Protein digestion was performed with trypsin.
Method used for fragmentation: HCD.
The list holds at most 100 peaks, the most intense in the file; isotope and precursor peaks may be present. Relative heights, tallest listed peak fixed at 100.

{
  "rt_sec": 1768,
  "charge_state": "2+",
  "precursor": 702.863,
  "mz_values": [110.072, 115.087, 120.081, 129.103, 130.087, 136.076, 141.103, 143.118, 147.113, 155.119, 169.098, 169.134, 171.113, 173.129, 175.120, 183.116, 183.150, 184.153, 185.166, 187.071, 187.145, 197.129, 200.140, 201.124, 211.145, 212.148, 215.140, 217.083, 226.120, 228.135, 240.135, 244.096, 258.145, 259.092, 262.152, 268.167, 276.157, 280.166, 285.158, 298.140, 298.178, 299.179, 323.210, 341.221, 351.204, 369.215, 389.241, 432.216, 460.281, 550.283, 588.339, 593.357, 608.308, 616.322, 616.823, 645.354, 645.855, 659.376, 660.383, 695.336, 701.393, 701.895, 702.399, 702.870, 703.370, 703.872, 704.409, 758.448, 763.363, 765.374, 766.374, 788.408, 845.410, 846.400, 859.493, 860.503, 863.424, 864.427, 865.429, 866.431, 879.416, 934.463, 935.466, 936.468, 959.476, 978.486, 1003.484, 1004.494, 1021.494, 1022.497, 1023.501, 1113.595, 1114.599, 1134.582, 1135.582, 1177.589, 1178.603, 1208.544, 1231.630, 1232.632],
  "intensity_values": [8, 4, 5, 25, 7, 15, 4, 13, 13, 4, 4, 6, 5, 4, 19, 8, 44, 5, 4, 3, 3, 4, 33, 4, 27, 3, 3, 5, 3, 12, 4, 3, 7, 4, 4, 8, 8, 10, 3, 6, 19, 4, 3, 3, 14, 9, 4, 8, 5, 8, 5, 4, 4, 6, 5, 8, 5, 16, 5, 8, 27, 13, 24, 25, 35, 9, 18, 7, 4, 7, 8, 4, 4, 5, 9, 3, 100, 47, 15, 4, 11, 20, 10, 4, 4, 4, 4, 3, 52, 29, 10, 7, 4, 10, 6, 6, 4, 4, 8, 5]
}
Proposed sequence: NLGNM[+15.9949]TVAQAIEK
Estimated confidence: secure, 99%
Elemental formula: C58H101N17O21S
Monoisotopic mass: 1403.7079 Da
Cleavages seen: 10 of 12
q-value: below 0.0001
Observed mass: 1403.711 Da
Matched peaks: 129.103 y1-H2O, 130.087 y1-NH3, 147.113 y1, 200.140 a2, 228.135 b2, 258.145 y2-H2O, 276.157 y2, 285.158 b3, 389.241 y3, 460.281 y4, 588.339 y5, 659.376 y6, 660.383 y6 isotope, 702.870 parent²⁺, 703.370 parent²⁺ isotope, 703.872 parent²⁺ 2nd isotope, 758.448 y7, 859.493 y8, 860.503 y8 isotope, 1113.595 y11-CH4SO, 1114.599 y11-CH4SO isotope, 1177.589 y11
Looks chimeric with: GIPLSAPASTSSASR/2 at m/z 701.37, with 171.113 b2, 175.120 y1, 262.152 y2, 268.167 b3, 608.308 y6, 695.336 y7, 766.374 y8, 863.424 y9, 934.463 y10, 1021.494 y11, 1134.582 y12, 1231.630 y13